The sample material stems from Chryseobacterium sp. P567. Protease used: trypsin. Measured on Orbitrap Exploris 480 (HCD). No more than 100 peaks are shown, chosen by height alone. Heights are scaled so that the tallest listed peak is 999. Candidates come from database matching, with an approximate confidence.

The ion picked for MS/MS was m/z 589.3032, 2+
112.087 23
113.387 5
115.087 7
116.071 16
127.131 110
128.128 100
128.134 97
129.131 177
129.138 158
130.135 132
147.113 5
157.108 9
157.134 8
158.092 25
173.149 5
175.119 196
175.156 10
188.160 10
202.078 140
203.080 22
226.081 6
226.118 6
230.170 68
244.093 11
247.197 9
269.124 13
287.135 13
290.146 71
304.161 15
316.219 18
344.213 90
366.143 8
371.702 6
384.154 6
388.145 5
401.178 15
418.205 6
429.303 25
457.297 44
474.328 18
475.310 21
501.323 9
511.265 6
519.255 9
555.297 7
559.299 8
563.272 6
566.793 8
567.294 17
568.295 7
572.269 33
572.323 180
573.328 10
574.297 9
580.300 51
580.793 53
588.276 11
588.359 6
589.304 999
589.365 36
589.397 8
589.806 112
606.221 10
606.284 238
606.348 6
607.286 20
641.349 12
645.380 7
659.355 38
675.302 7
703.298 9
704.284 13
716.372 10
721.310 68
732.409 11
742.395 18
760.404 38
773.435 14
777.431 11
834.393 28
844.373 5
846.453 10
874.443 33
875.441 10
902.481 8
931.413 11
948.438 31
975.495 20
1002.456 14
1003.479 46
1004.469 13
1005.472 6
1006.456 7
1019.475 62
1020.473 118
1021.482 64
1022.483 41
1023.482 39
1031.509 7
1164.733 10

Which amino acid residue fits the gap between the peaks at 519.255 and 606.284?
The distance between the peaks is 87.029, which fits the residue mass of serine (S), 87.032.

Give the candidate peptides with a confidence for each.
1. [TMT6plex]-NIN[Deamidated]STNER [firm]

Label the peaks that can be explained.
ion	m/z
R-NH3 immonium	112.087
reporter	127.131
reporter	128.128
reporter	128.134
reporter	129.131
reporter	129.138
reporter	130.135
y1-H2O+	157.108
y1-NH3+	158.092
y1+	175.119
NE-H2O internal	226.081
tag ion	230.170
NE internal	244.093
y2-NH3+	287.135
y2+	304.161
a1+	316.219
b1+	344.213
y3-NH3+	401.178
y3+	418.205
a2+	429.303
b2+	457.297
y4+	519.255
b3-NH3+	555.297
b3+	572.323
b3+ isotope	573.328
precursor-H2O++	580.300
precursor-NH3++	580.793
precursor++	589.304
precursor++ isotope	589.806
y5+	606.284
y5+ isotope	607.286
b4-H2O+	641.349
b4+	659.355
y6-H2O+	703.298
y6-NH3+	704.284
y6+	721.310
a5+	732.409
b5-H2O+	742.395
b5+	760.404
y7+	834.393
a6+	846.453
b6+	874.443
b6+ isotope	875.441

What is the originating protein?
6-phosphofructokinase (AOB46_05370, A0A0N0ZZB5, Chryseobacterium indologenes), residues 75 to 82 (shared; other genes: 1).

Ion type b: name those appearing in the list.
b1, b2, b3, b4, b5 and b6.

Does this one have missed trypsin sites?
No site was missed.